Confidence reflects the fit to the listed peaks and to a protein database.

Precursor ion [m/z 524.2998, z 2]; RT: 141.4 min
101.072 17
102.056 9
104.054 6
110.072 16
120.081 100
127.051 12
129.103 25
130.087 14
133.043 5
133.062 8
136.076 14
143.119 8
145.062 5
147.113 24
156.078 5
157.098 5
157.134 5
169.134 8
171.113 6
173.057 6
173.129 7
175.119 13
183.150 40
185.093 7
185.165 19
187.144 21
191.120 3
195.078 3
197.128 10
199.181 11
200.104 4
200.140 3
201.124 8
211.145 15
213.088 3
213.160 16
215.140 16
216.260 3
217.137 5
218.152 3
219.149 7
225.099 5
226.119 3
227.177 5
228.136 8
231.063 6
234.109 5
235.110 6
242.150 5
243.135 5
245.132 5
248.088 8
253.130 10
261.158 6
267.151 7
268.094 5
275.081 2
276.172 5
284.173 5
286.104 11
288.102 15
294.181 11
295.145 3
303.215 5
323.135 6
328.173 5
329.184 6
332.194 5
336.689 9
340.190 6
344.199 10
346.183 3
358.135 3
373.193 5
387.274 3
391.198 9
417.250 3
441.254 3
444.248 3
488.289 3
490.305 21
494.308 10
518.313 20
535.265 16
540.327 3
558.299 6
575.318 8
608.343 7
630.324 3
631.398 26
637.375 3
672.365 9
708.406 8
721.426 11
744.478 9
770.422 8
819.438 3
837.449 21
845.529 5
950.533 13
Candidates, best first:
1. PLEAFPVFK (99%)
Mods: none; Elemental formula: C53H78N10O12; Calculated mass: 1046.5801 Da; Share of listed intensity explained: 35%; Bonds covered: 7 of 8; Termini: one end was not made by the enzyme; Stretches of unproven order: P6-V7
Ions assigned: y_1 +K at 147.113, y_2 +F at 294.181, y_4 +PV at 490.305, y_5 +F at 637.375, y_6 +A at 708.406, y_7 +E at 837.449, y_8 +L at 950.533, b_2 +PL at 211.145, b_3 +E at 340.190, b_5 +AF at 558.299, y_1-H2O at 129.103, y_1-NH3 at 130.087, y_2-H2O at 276.172, y_7-H2O at 819.438, a_2 at 183.150, int(FPV) at 344.199, E immonium at 102.056, F immonium at 120.081

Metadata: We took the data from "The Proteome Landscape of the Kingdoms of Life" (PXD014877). Experimental condition: organism: Gallus gallus; fraction: high-pH fraction 7. Cleavage enzyme: trypsin. Mass spectrometer: Q Exactive. Fragmentation method: HCD.